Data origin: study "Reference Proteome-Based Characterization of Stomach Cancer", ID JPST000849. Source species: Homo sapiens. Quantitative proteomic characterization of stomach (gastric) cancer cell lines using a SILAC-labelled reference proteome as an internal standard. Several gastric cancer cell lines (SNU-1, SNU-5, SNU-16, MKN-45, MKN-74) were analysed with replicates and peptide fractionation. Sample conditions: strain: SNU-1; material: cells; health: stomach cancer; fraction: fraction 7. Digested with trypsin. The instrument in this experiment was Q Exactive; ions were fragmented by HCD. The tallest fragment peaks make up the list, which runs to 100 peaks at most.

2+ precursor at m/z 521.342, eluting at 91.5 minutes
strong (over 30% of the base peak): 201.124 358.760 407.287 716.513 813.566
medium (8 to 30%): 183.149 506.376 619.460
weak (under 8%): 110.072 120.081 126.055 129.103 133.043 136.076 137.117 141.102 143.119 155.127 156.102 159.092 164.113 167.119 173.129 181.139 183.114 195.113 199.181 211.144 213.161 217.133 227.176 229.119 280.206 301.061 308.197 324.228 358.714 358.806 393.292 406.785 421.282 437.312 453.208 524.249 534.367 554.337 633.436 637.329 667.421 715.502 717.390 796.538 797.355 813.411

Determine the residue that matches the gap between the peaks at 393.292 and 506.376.
Between the peaks lies a gap of 113.084, matching leucine or isoleucine (L/I), for which the residue mass is 113.084.

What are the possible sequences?
DLPPILLVR(+6.02)
Conf.: 99%

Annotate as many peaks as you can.
407.287 y_7 2+, 716.513 y_6, 201.124 a_2, 813.566 y_7, 358.760 y_6 2+, 506.376 y_4, 619.460 y_5, 183.149 int. LP-CO, 181.139 y_1, 211.144 int. LP, 229.119 b_2, 393.292 y_3, 324.228 int. PIL, 308.197 int. LPP, 534.367 int. PPILL, 195.113 int. PP, 437.312 int. PILL, 796.538 y_7-NH3, 421.282 int. LPPI, 199.181 int. IL-CO, 280.206 y_2, 227.176 int. IL, 164.113 y_1-NH3, 633.436 int. PPILLV, 167.119 int. PP-CO, 213.161 int. LV

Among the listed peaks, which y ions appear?
y1, y2, y3, y4, y5, y6 and y7.

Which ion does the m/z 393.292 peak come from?
What appears at m/z 393.292 is y_3, namely the last 3 residues (LVR), charge 1+.

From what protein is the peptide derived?
Solute carrier family 12 member 2 (SLC12A2, P55011), residues 1193 to 1201.